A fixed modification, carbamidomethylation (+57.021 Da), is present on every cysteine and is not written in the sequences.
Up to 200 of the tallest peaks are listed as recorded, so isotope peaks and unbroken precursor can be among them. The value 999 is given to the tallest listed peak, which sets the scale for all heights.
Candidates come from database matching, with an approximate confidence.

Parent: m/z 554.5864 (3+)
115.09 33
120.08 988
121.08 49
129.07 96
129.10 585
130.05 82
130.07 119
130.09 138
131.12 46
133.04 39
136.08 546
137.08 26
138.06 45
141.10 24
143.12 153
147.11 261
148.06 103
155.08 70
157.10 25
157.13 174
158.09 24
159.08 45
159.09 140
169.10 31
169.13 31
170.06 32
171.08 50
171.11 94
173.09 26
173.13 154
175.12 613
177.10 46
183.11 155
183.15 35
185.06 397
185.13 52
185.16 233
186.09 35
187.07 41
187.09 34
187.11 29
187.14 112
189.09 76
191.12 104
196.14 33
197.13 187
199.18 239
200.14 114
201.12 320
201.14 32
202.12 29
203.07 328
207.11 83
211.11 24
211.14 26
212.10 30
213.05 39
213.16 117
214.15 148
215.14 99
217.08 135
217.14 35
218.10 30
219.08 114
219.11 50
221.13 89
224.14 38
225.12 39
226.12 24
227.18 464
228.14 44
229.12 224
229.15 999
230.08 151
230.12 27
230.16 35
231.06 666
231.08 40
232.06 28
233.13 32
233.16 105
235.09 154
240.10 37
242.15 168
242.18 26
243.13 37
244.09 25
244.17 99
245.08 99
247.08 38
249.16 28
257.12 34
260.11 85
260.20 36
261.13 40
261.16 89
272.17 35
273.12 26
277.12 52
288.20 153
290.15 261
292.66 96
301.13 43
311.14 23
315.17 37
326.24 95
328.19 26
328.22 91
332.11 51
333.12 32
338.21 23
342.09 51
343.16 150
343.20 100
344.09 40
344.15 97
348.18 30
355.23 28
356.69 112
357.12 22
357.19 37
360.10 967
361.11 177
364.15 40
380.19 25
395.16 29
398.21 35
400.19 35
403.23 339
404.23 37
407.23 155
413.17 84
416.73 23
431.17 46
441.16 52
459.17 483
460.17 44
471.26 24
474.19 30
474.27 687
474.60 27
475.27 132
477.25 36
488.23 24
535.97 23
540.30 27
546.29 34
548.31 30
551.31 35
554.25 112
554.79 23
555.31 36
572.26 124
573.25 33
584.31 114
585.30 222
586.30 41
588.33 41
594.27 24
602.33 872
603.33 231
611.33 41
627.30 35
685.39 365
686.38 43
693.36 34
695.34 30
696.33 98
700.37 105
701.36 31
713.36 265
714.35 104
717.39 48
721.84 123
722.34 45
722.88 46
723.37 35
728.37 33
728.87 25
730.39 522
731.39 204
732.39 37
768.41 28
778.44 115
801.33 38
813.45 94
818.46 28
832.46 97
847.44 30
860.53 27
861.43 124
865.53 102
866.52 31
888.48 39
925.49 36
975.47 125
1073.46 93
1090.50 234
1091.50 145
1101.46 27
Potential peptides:
1. DDEVIDNMQQALDR: almost certain
Molecular formula: C66H108N20O28S; Calculated monoisotopic mass: 1660.7363 Da; Mass error: +0.7 ppm; Explained intensity: 38%; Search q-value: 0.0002; Neutral mass: 1660.737 Da; Order not shown by the fragments: none
Peak identities: b(3) 360.10, y(5) 602.33, y(4) 474.27, b(2) 231.06, y(1) 175.12, y(6) 730.39, b(4) 459.17, y(3) 403.23, a(2) 203.07, y(6)-NH3 713.36, y(2) 290.15, y(9) 1090.50, y(5) M+1 603.33, y(5)-NH3 585.30, y(6) M+1 731.39, b(3) M+1 361.11, y(9) M+1 1091.50, y(4) M+1 475.27, y(8) 975.47, y(7) 861.43, b(5) 572.26, y(5)-H2O 584.31, y(6)-H2O++ 356.69, int(DEV) 344.15, y(5)-H2O++ 292.66, y(9)-NH3 1073.46, b(4)-H2O 441.16, b(3)-H2O 342.09, a(3) 332.11, b(4) M+1 460.17, y(5)-NH3 M+1 586.30, b(2)-H2O 213.05, b(7) 801.33, y(6) M+2 732.39, y(6)-H2O++ M+1 357.19, y(3) M+1 404.23, b(2) M+1 232.06, y(2)-NH3 273.12, int(VID) 328.19, y(1)-NH3 158.09

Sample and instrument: Proteins were digested with trypsin.